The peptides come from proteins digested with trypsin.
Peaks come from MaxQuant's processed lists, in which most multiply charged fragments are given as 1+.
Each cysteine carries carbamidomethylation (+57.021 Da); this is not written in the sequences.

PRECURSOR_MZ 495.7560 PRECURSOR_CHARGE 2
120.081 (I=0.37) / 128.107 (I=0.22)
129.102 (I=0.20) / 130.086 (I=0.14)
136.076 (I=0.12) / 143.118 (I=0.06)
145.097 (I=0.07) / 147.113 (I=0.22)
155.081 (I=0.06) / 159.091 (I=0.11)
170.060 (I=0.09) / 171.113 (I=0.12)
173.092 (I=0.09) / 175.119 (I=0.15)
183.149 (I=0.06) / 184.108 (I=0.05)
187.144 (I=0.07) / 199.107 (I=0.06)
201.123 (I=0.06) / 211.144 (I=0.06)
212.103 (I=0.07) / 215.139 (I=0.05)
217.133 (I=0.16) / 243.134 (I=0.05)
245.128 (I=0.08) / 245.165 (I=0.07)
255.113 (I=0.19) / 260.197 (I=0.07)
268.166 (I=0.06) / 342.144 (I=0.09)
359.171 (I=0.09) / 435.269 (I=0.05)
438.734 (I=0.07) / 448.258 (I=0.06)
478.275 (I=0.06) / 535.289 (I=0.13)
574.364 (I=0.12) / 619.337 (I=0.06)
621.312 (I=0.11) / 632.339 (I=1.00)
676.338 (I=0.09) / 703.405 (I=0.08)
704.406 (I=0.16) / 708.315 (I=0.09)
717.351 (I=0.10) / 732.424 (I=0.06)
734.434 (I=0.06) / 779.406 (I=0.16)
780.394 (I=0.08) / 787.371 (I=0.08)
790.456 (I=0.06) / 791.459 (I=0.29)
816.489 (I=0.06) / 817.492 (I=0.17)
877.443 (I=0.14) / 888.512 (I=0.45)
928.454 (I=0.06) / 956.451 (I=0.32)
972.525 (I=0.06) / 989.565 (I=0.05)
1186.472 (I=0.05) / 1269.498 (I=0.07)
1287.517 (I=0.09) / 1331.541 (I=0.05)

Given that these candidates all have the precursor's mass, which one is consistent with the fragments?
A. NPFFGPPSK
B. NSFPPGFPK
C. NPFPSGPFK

It's C: NPFPSGPFK.

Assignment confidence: 99%
Identified fragments: y1 (147.11), y4 (448.26), y5 (535.29), y6 (632.34), y7 (779.41), y8^2 (438.73), b2 (212.10), b3 (359.17), y1-H2O (129.10), y1-NH3 (130.09), b3-NH3 (342.14), a2 (184.11), immonium F (120.08)